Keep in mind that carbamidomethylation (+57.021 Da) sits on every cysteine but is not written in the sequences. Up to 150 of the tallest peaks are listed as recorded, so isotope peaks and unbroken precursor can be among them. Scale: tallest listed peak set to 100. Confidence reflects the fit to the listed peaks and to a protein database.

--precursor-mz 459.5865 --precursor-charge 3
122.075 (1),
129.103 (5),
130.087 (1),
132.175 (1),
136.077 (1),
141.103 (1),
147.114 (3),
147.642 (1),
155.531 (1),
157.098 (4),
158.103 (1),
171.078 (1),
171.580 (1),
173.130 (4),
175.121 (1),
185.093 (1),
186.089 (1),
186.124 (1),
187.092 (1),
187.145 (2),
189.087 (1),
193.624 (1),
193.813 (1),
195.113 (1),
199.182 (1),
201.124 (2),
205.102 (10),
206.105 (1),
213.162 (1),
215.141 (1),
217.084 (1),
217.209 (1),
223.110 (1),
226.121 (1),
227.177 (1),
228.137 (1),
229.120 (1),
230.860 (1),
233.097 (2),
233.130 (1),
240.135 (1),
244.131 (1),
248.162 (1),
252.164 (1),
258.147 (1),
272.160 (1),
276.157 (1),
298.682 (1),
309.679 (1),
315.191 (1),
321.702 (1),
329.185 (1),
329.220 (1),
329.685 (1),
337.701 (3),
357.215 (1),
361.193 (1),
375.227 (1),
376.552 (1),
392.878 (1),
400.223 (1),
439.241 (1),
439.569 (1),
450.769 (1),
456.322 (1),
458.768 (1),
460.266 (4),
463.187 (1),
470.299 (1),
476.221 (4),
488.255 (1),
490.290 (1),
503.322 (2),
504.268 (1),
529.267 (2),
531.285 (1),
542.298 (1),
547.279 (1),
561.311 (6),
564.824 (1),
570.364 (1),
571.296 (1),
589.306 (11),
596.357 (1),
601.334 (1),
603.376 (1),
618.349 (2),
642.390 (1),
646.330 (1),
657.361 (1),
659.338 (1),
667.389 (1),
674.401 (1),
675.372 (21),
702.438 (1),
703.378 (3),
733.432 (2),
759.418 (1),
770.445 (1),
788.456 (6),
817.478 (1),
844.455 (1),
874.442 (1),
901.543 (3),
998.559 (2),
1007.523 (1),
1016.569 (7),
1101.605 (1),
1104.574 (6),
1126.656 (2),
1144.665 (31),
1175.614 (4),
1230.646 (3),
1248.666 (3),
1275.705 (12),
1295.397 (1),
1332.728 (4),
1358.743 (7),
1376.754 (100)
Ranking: {"TMKDILGDKVEK": "99%"}
Modifications: none
Precursor error: -0.3 ppm
Matched intensity: 77%
Bond coverage: 11 of 11
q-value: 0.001
From protein: Heat shock protein 90 (HSP-90, Q8I8Z4)
Position in protein: 533-544
Order taken from the database: none
Annotation:
precursor+: 1376.75
y10+: 1144.67
y6+: 675.37
y11+: 1275.71
b5+: 589.31
a2+: 205.10
y9+: 1016.57
y7+: 788.46
a5+: 561.31
y1-H2O+: 129.10
b4+: 476.22
b11+: 1230.65
y8+: 901.54
y1+: 147.11
b2+: 233.10
DI-CO internal: 201.12
y10-H2O+: 1126.66
y5+: 618.35
y9-H2O+: 998.56
y4+: 503.32
y1-NH3+: 130.09
y3-H2O+: 357.22
y3+: 375.23
b10+: 1101.61
KD internal: 244.13
y6-H2O+: 657.36
GDKV internal: 400.22
y2-H2O+: 258.15
y2+: 276.16
y4++: 252.16
b8+: 874.44
a2+ M+1: 206.11
DI internal: 229.12
KDIL internal: 470.30
b5-H2O+: 571.30
IL-CO internal: 199.18
y7-H2O+: 770.45
b10-H2O++: 542.30
MKDI internal: 488.26
b7+: 759.42
y5++: 309.68
y6-H2O++: 329.19
b3+: 361.19
IL internal: 227.18

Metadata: Species: Diplonema papillatum. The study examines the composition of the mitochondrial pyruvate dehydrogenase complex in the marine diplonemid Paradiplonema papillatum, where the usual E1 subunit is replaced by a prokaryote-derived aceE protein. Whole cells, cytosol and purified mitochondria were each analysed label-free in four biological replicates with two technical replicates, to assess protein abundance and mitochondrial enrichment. Conditions of this sample: strain: ATCC 50162; material: cells; medium: ocean salt medium with 1% horse serum and 0.04% yeast extract; time: late exponential phase. The proteins were cleaved with trypsin. Spectra were acquired on LTQ Orbitrap Elite. Where isotope peaks gave a fragment's charge, it was converted to its singly charged m/z.